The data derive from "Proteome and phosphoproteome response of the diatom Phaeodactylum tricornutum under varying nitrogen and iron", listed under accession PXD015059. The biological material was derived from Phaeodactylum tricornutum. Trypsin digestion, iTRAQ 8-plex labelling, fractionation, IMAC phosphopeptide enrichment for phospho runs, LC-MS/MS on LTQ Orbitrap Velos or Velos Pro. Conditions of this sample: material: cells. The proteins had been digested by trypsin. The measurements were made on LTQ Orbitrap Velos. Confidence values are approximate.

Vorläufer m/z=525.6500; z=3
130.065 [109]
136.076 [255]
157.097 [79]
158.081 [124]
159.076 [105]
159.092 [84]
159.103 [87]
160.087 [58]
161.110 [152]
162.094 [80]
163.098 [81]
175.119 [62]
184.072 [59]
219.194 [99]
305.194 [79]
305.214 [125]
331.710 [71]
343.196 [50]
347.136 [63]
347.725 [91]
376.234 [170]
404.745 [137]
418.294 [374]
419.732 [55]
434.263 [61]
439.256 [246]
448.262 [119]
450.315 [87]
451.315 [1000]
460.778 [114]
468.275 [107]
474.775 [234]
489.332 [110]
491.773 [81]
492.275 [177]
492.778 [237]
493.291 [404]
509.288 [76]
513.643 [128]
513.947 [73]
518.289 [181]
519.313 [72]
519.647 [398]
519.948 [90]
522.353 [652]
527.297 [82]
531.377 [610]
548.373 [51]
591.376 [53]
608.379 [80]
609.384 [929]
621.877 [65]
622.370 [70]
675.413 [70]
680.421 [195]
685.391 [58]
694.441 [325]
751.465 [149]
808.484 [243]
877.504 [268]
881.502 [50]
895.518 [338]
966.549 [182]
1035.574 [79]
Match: (+304.21)-ILYGGSASAK(+304.21) (99%)
Formula: C57[13C]14H119N17[15N]2O20; Calculated mass: 1573.9289 Da; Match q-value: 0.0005; Organism: Phaeodactylum tricornutum; Precursor neutral mass: 1573.928 Da; Stretches of unproven order: none
Assignments:
* 451.32 = y1 +K(+304.21)
* 522.35 = y2 +A
* 609.38 = y3 +S
* 305.19 = y3 2+
* 680.42 = y4 +A
* 881.50 = y7 +GGS
* 418.29 = b1 +(+304.21)-I
* 531.38 = b2 +L
* 694.44 = b3 +Y
* 751.47 = b4 +G
* 808.48 = b5 +G
* 895.52 = b6 +S
* 966.55 = b7 +A
* 591.38 = y3-H2O
* 331.71 = y4-H2O 2+
* 877.50 = b6-H2O
* 1035.57 = b8-H2O
* 519.65 = parent-H2O 3+
* 159.08 = int(SA)
* 136.08 = imm(Y)